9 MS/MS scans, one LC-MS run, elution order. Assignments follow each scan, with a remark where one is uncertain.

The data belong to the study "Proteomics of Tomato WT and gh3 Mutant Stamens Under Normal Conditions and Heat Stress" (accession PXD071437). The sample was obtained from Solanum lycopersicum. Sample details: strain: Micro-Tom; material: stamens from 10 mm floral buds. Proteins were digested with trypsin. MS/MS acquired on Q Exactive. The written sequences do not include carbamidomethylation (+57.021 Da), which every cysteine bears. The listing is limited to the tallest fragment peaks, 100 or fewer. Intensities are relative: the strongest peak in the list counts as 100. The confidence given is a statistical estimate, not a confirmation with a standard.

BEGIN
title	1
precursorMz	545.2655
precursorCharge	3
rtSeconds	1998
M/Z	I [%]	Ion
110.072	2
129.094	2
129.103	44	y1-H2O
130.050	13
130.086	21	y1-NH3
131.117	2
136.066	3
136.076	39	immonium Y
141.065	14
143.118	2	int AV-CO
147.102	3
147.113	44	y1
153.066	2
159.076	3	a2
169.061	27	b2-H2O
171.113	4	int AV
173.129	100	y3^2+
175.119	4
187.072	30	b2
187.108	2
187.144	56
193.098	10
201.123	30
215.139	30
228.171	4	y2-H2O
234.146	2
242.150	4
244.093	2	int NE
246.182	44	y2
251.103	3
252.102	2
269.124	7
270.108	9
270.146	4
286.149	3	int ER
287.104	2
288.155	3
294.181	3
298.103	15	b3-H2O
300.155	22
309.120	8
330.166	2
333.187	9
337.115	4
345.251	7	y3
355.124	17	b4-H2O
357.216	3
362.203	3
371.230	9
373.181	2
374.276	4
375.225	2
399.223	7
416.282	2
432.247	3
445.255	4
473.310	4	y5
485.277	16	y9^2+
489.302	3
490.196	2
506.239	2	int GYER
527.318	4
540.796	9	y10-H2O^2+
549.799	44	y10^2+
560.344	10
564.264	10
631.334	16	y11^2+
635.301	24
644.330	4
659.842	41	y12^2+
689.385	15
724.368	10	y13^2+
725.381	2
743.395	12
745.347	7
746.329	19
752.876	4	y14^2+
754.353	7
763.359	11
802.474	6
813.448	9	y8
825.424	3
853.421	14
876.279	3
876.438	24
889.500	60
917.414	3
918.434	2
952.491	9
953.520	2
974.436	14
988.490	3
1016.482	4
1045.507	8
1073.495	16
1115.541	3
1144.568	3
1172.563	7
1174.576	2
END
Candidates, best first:
  EGEGYERPNEGAVVK - 99%
PTMs: none | Formula: C69H108N20O26 | Cleavages seen: 11 of 14 | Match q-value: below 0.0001 | Observed mass: 1632.775 Da
Apparently also in the isolation window: TLLQASDQSK, 2+, precursor 545.79. Ions: b2 215.139, y2 234.146, y3 362.203, b5 527.318, y5 564.264, y6 635.301, y7 763.359, y8 876.438

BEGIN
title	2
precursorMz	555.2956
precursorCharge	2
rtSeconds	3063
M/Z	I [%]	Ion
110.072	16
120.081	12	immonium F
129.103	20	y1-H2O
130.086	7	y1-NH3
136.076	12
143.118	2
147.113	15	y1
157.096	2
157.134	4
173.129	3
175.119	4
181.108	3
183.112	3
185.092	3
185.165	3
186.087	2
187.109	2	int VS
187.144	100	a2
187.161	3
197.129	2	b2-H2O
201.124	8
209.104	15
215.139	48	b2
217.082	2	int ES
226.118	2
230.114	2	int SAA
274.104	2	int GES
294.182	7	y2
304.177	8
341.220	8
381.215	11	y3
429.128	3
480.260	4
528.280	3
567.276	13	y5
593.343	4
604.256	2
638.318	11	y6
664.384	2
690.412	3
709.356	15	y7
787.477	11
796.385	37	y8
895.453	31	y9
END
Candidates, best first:
  TLVSAAGESFK - 99%
PTMs: none | Formula: C49H80N12O17 | Cleavages seen: 8 of 10 | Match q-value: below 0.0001 | Source protein: Monodehydroascorbate reductase (AFRR, Q43497) | Residues: 104-114 | Observed mass: 1108.577 Da

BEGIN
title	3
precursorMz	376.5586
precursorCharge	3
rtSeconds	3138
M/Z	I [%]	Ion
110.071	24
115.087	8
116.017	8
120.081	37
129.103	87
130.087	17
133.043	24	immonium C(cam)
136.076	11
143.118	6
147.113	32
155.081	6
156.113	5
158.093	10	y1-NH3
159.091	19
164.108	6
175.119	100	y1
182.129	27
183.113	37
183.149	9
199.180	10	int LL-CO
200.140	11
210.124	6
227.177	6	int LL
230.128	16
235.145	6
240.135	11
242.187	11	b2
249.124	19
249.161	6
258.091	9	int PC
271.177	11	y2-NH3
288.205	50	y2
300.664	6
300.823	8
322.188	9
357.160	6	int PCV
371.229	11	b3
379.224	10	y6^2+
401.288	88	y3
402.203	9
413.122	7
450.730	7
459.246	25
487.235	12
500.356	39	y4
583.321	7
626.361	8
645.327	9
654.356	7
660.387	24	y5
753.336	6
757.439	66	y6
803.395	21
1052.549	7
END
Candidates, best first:
  LKEPCVLLR - 98%
PTMs: only the fixed ones | Formula: C50H90N14O13S | Cleavages seen: 7 of 8 | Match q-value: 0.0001 | Observed mass: 1126.654 Da

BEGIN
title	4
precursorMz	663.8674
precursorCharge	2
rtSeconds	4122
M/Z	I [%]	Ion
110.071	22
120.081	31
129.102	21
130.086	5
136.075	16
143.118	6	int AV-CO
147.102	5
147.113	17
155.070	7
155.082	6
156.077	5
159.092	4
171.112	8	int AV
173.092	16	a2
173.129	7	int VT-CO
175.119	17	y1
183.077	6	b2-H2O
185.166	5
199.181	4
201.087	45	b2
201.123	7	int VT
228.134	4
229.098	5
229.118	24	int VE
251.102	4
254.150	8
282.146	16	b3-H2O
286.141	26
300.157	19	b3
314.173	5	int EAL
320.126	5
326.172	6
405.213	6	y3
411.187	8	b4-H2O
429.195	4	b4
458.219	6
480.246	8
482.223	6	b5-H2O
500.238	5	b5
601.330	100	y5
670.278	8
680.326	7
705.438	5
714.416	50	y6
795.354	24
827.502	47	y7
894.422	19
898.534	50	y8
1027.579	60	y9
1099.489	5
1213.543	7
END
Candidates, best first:
  EAVEALLPVTER - 99%
PTMs: none | Formula: C58H99N15O20 | Cleavages seen: 8 of 11 | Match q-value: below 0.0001 | Source protein: Serine/threonine-protein kinase BSK1-like TPR repeats domain-containing protein (A0A3Q7EM39) | Residues: 301-312 | Observed mass: 1325.720 Da

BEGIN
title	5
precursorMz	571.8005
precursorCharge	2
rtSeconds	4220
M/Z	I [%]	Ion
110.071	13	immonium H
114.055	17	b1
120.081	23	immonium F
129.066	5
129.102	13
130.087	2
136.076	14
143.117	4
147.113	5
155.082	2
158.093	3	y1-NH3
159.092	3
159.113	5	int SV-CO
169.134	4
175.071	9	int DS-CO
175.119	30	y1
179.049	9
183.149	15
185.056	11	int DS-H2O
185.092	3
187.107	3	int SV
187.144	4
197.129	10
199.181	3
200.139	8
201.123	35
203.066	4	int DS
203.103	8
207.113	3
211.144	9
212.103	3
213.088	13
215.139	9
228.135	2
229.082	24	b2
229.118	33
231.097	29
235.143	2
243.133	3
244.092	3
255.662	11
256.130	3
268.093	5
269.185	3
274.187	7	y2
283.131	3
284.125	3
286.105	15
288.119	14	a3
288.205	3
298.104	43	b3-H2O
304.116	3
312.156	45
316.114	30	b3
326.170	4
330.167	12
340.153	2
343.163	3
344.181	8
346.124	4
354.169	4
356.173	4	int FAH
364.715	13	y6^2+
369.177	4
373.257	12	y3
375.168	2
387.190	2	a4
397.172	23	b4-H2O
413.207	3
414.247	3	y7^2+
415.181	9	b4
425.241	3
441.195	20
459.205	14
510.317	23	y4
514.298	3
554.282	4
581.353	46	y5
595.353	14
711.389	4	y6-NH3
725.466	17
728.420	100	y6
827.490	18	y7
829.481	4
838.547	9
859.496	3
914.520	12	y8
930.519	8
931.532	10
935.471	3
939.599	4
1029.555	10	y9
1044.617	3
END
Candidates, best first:
  (ac)-ADSVFAHVVR - 99%
PTMs: acetylation on the N-terminus | Formula: C51H79N15O15 | Cleavages seen: 9 of 9 | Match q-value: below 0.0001 | Source protein: Aspartate aminotransferase (LOC101244012, A0A3Q7I4P2) | Residues: 2-11 | Observed mass: 1141.586 Da

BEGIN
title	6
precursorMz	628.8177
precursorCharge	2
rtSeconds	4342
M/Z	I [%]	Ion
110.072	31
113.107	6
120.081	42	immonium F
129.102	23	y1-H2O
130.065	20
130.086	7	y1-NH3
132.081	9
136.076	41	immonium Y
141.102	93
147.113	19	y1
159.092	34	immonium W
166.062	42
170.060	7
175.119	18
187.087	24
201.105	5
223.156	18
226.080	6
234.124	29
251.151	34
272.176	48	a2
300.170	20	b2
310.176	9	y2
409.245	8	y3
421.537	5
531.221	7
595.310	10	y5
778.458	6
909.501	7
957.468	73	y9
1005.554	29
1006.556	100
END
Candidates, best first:
  LWGGTFGEVYK - 99%
PTMs: none | Formula: C61H85N13O16 | Cleavages seen: 5 of 10 | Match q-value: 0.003 | Observed mass: 1255.621 Da

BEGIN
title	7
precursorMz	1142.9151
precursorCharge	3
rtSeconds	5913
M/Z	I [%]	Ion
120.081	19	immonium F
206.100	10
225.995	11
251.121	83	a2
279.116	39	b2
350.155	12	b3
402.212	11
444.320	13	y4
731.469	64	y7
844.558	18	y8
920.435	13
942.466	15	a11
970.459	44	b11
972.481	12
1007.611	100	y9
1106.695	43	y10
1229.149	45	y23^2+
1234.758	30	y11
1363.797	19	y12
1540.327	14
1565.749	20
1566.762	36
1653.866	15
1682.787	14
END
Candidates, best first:
  MFAGAGGALGHPPPDSPTLDSSEQVYISSLALLK - 90%
PTMs: none | Formula: C153H240N38O49S | Cleavages seen: 10 of 33 | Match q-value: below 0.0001 | Source protein: MPN domain-containing protein (LOC101259629, A0A3Q7GAC5) | Residues: 10-43 | Observed mass: 3425.723 Da

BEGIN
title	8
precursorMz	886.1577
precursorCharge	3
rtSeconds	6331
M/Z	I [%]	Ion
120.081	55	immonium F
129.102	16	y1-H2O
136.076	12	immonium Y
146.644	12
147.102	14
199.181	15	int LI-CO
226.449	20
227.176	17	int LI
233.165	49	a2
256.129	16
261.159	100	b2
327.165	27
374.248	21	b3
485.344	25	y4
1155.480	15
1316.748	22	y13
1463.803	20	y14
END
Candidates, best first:
  FLILGGGSTLAYFSSTASGDILPIKK - 60%
Observed mass: 2655.451 Da

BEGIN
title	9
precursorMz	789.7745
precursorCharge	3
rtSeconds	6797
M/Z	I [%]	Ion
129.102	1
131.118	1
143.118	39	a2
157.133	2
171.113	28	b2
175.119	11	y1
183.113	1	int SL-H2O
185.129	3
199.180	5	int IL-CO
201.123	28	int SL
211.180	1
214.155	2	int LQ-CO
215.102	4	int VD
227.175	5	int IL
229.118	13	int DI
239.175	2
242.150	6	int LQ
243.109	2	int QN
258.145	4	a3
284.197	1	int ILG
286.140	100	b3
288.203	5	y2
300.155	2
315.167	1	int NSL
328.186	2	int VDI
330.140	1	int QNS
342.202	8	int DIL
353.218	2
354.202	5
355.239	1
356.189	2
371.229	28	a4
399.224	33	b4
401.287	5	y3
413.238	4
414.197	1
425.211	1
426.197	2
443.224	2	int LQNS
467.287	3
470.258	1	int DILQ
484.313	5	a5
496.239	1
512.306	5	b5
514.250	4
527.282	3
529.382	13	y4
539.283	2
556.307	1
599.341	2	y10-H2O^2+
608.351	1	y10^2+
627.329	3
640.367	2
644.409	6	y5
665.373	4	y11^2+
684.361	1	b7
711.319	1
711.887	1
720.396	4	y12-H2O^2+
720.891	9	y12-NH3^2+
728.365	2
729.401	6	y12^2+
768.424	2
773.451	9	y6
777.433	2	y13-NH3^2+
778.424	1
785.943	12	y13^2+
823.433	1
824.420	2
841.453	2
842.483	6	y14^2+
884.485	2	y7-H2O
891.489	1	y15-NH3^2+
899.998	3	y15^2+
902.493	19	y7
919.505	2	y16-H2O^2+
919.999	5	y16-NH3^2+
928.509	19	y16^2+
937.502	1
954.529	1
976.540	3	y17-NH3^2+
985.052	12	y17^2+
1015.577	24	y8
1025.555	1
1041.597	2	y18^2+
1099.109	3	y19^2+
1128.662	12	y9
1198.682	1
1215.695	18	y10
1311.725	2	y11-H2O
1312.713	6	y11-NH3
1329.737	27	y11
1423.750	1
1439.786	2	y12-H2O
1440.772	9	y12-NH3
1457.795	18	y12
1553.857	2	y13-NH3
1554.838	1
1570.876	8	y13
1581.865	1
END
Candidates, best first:
  AVDILGDILQNSLLEEDKIIR - 99%
PTMs: none | Formula: C104H179N27O35 | Cleavages seen: 19 of 20 | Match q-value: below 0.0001 | Source protein: mitochondrial processing peptidase (A0A3Q7GGP4) | Residues: 216-236 | Observed mass: 2366.302 Da